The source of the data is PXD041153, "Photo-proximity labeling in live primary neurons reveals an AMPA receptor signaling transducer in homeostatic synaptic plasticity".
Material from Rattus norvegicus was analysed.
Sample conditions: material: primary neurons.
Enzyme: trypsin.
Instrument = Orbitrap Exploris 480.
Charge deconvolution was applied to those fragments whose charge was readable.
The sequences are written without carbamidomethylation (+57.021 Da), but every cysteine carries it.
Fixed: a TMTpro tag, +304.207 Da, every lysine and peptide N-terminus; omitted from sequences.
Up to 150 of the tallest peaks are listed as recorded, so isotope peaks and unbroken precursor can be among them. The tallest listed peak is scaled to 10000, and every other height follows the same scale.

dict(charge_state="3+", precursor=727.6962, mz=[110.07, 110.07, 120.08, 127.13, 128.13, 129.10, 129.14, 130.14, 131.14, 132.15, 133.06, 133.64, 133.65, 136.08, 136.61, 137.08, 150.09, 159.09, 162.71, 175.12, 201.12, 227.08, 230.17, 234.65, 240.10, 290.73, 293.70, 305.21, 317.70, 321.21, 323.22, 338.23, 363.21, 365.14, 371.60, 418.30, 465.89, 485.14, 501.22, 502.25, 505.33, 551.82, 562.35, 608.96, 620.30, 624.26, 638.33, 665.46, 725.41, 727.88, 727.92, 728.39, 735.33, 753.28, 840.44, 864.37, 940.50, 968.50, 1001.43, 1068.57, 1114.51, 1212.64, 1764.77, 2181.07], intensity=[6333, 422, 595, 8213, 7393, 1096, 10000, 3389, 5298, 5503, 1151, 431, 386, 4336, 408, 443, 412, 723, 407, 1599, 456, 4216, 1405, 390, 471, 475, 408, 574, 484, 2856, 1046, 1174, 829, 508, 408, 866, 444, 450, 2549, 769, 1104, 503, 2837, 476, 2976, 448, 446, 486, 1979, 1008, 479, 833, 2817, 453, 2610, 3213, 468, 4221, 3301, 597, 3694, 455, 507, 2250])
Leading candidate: LSGYDQVLHEDETTNR [confident]
Mass error: -0.1 ppm; Matched intensity: 75%; Backbone bonds with an ion: 12 of 15; Protein's organism: Rattus norvegicus; Neutral mass: 2180.067 Da; Termini: one end was not made by the enzyme
Fragment matches:
- H immonium, 110.07
- reporter ion, 127.13
- reporter ion, 128.13
- reporter ion, 129.14
- reporter ion, 130.14
- reporter ion, 131.14
- reporter ion, 132.15
- Y immonium, 136.08
- Y immonium+i, 137.08
- y1, 175.12
- whole tag, 305.21
- b1, 418.30
- y8(2+), 501.22
- b2, 505.33
- b3, 562.35
- y5, 620.30
- b4, 725.41
- y6, 735.33
- b5, 840.44
- y7, 864.37
- a6, 940.50
- b6, 968.50
- y8, 1001.43
- y9, 1114.51
- p, 2181.07